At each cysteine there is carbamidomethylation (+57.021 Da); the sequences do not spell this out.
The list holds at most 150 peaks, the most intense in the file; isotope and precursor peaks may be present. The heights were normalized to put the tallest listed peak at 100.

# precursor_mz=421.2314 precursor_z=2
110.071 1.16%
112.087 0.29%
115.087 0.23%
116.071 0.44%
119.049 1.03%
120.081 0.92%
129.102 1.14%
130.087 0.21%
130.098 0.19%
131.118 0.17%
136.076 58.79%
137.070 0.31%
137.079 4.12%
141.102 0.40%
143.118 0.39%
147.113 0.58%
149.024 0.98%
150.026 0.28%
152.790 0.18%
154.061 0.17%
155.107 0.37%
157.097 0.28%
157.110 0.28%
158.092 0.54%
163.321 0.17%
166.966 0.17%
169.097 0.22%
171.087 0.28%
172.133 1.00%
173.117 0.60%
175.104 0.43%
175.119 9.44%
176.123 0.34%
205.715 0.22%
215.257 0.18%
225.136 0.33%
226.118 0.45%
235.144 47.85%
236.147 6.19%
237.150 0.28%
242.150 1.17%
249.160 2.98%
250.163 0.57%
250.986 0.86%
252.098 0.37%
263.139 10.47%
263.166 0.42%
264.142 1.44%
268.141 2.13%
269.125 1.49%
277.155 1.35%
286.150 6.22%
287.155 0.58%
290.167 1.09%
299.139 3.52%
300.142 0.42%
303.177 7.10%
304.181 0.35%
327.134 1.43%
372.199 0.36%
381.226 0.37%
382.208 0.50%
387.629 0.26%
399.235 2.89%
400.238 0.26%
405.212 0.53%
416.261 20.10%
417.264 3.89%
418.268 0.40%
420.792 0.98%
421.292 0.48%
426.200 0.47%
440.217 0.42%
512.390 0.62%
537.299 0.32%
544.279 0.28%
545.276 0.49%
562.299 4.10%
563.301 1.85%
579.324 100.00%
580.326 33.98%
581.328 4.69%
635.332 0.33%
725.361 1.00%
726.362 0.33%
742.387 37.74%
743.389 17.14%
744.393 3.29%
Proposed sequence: VYYLQR
Match probability: 99%
Calculated mass: 840.4494 Da
Explained intensity: 94%
Protein: Trehalase (TREH, O43280)
Position in protein: 216-221
Taxon: Homo sapiens
Neutral mass: 840.448 Da
Annotated peaks: 579.32 is y4+; 136.08 is imm(Y); 235.14 is a2+; 742.39 is y5+; 580.33 is y4+ isotope; 416.26 is y3+; 743.39 is y5+ isotope; 263.14 is b2+; 175.12 is y1+; 303.18 is y2+; 286.15 is y2-NH3+; 236.15 is a2+ isotope; 581.33 is y4+ 2nd isotope; 137.08 is imm(Y) isotope; 562.30 is y4-NH3+; 417.26 is y3+ isotope; 299.14 is int YY-CO; 744.39 is y5+ 2nd isotope; 249.16 is int YL-CO; 399.24 is y3-NH3+; 563.30 is y4-NH3+ isotope; 264.14 is b2+ isotope; 327.13 is int YY; 277.16 is int YL; 242.15 is int LQ; 290.17 is y4++; 725.36 is y5-NH3+; 287.16 is y2-NH3+ isotope; 250.16 is int YL-CO isotope; 158.09 is y1-NH3+; 405.21 is int YLQ; 426.20 is b3+; 440.22 is int YYL; 300.14 is int YY-CO isotope; 418.27 is y3+ 2nd isotope; 304.18 is y2+ isotope; 176.12 is y1+ isotope; 726.36 is y5-NH3+ isotope; 112.09 is imm(R-NH3); 237.15 is a2+ 2nd isotope; 157.11 is y1-H2O+; 400.24 is y3-NH3+ isotope

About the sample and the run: Taxonomy: Homo sapiens. Peptides were produced with trypsin as the protease. Fragmentation type: HCD.